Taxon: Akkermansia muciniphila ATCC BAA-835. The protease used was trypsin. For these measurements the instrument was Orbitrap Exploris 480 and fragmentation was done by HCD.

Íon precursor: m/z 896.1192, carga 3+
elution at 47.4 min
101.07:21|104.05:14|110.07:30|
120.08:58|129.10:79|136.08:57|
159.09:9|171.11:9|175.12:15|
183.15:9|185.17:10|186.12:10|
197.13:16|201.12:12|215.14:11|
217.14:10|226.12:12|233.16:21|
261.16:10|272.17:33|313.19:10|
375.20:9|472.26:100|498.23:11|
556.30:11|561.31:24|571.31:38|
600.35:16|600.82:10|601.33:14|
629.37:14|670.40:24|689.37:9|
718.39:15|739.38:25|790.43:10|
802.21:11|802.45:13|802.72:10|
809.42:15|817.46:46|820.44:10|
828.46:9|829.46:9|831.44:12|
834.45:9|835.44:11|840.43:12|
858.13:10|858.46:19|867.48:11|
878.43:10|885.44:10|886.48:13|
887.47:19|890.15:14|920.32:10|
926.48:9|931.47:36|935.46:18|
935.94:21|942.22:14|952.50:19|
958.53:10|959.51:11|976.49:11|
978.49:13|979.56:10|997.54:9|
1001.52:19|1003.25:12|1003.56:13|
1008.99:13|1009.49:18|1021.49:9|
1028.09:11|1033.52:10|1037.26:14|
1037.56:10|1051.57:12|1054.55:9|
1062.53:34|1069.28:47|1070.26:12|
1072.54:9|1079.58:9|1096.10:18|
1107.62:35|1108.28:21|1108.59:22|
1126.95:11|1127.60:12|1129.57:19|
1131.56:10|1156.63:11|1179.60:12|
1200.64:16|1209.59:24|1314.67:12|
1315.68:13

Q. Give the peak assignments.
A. Imm-Q at 101.07 | Imm-M at 104.05 | Imm-F at 120.08 | y1-H2O at 129.10 | Imm-Y at 136.08 | b2 at 197.13 | y3 at 375.20 | y4 at 472.26 | int(PSQAN) at 498.23 | b5 at 571.31 | y5 at 600.35 | b6 at 670.40 | int(PFLNVF) at 718.39 | b7 at 817.46 | y7 at 828.46 | y7 isotope at 829.46 | y8 at 931.47 | y16(2+) at 935.46 | y17(2+) at 1008.99 | y17(2+) isotope at 1009.49 | y9 at 1062.53 | b11 at 1200.64 | y10 at 1209.59 | b12 at 1314.67 | b12 isotope at 1315.68

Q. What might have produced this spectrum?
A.
- VPFLNVFPSQANYFMCEVKPPMK [90%]

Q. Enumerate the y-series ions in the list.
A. y3, y4, y5, y7, y8, y9, y10, y16 and y17.

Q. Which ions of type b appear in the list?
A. b2, b5, b6, b7, b11 and b12.

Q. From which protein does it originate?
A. Aminotransferase (Amuc_1749, B2UML1), residues 532 to 554.